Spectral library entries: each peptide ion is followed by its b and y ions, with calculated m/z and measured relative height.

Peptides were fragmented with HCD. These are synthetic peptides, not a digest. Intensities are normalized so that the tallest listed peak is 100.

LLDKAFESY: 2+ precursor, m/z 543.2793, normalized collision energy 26
> 182.081|48 [y1]
> 227.175|28 [b2]
> 269.113|47 [y2]
> 342.202|4 [b3]
> 398.156|3 [y3]
> 409.226|3 [b7++]
> 452.742|5 [b8++]
> 470.297|3 [b4]
> 486.737|2 [y8++]
> 541.334|6 [b5]
> 616.261|1 [y5]
> 688.403|10 [b6]
> 744.356|7 [y6]
> 817.445|41 [b7]
> 859.383|100 [y7]
> 904.477|35 [b8]
> 972.467|27 [y8]

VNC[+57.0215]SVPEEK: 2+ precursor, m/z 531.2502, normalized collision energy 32
> 147.113|4 [y1]
> 214.119|21 [b2]
> 276.155|16 [y2]
> 374.149|9 [b3]
> 405.198|3 [y3]
> 424.695|8 [y7++]
> 461.181|2 [b4]
> 481.716|6 [y8++]
> 502.251|100 [y4]
> 601.319|16 [y5]
> 688.351|34 [y6]
> 848.382|40 [y7]
> 962.425|12 [y8]

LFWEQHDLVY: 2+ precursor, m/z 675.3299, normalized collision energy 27
> 182.081|67 [y1]
> 261.160|36 [b2]
> 281.150|24 [y2]
> 447.239|5 [b3]
> 478.717|29 [b7++]
> 535.259|20 [b8++]
> 545.254|3 [y8++]
> 576.282|7 [b4]
> 584.793|3 [b9++]
> 646.320|8 [y5]
> 704.340|4 [b5]
> 774.378|5 [y6]
> 841.399|5 [b6]
> 903.421|10 [y7]
> 956.426|45 [b7]
> 1069.510|100 [b8]
> 1089.500|45 [y8]
> 1168.579|44 [b9]
> 1236.568|8 [y9]

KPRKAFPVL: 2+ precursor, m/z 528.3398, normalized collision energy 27
> 231.170|1 [y2]
> 328.223|15 [y3]
> 364.732|3 [b6++]
> 413.258|22 [b7++]
> 462.793|100 [b8++]
> 464.292|3 [y8++]
> 475.292|3 [y4]
> 510.351|1 [b4]
> 581.388|4 [b5]
> 728.457|33 [b6]
> 924.578|2 [b8]
> 927.577|7 [y8]